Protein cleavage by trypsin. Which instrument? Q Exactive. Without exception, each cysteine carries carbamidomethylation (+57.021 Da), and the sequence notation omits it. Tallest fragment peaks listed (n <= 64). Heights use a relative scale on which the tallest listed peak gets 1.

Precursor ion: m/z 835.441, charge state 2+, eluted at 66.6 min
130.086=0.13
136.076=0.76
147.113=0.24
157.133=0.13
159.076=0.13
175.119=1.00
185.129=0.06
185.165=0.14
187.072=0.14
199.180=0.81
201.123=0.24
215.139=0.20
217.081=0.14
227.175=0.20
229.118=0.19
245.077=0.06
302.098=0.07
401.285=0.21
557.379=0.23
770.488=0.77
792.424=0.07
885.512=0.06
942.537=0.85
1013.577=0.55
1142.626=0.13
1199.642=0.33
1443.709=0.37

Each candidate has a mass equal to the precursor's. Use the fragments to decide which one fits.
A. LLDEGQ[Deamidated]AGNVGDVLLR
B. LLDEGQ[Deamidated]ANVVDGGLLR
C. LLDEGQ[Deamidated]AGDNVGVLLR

LLDEGQ[Deamidated]AGDNVGVLLR, listed as C.

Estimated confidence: secure
Interpreted peaks: [(175.119, "y1+"), (401.285, "y3+"), (557.379, "y5+"), (770.488, "y7+"), (885.512, "y8+"), (942.537, "y9+"), (1013.577, "y10+"), (1142.626, "y11+"), (1199.642, "y12+"), (1443.709, "y14+"), (227.175, "b2+"), (199.180, "a2+"), (159.076, "EG-CO internal"), (187.072, "EG internal"), (201.123, "LD-CO internal"), (217.081, "DE-CO internal"), (229.118, "LD internal"), (245.077, "DE internal"), (302.098, "DEG internal")]